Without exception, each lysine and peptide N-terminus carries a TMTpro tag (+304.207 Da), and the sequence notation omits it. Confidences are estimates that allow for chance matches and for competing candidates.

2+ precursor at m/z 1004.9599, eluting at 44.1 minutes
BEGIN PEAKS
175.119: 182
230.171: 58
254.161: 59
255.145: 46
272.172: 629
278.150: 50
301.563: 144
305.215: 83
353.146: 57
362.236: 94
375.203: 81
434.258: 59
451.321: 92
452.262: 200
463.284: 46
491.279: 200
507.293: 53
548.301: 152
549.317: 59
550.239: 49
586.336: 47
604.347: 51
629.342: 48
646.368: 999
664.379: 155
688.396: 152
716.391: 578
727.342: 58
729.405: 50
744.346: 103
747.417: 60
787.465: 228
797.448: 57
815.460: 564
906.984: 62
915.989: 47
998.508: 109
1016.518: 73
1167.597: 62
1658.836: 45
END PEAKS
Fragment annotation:
175.119  y1 +R
272.172  y2 +P
550.239  y4 +PT(ph)
744.346  y6 +PP
362.236  b1 +G
491.279  b2 +E
548.301  b3 +G
716.391  b5 +PA
815.460  b6 +V
254.161  y2-18
255.145  y2-17
452.262  y4-98
549.317  y5-98
646.368  y6-98
797.448  b6-18
1167.597  b10-98
463.284  a2
688.396  a5
787.465  a6
305.215  whole tag
Top candidate: GEGPAVPGDT(ph)PPPT(ph)PR
Posterior probability: 99%
Modifications: phosphorylation on T10 and phosphorylation on T14
Chemical formula: C75[13C]7H132N20[15N]2O32P2
Calculated mass: 2007.9029 Da
Share of listed intensity explained: 76%
Cleavages seen: 9 of 15
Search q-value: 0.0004
Protein match: Liprin-alpha-3 (Ppfia3, P60469)
Position in protein: 705-720
Organism: Mus musculus
Order not shown by the fragments: P4-A5, P7-T10, P13-T14

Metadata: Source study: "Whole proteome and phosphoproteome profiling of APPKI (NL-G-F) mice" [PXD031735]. Sample organism: Mus musculus. Recorded for this sample: material: brain. Proteins were subjected to digestion with trypsin. Precursors were fragmented using HCD; instrument: Q Exactive HF.